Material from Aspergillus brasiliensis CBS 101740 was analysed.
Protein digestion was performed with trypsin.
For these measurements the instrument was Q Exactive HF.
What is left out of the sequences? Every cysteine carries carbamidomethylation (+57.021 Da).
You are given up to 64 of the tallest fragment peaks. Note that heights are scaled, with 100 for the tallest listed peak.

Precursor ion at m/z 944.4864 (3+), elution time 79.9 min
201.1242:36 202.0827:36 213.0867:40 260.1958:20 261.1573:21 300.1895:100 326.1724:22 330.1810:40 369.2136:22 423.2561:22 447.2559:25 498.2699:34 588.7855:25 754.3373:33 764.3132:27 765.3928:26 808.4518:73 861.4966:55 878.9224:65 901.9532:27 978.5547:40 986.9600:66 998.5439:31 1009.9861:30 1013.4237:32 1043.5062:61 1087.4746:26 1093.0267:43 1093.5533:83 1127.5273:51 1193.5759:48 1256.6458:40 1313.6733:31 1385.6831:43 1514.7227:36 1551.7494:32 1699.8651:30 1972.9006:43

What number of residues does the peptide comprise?
Length: 25 residues.

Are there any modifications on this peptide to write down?
No, none.

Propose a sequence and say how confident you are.
#1 SVIFSIVISEGGQEEYDAVKQEYLK	very high, 98%

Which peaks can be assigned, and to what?
y(2) at 260.1958; y(3) at 423.2561; y(6) at 808.4518; y(8) at 978.5547; y(10) at 1256.6458; y(11) at 1385.6831; y(12) at 1514.7227; y(15)²⁺ at 878.9224; y(17) at 1972.9006; y(17)²⁺ at 986.9600; y(18)²⁺ at 1043.5062; y(19)²⁺ at 1093.0267; b(3) at 300.1895; b(4) at 447.2559; internal IF at 261.1573

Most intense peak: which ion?
Ion: b(3). m/z: 300.1895. Corresponds to the first 3 residues (SVI), charge 1+.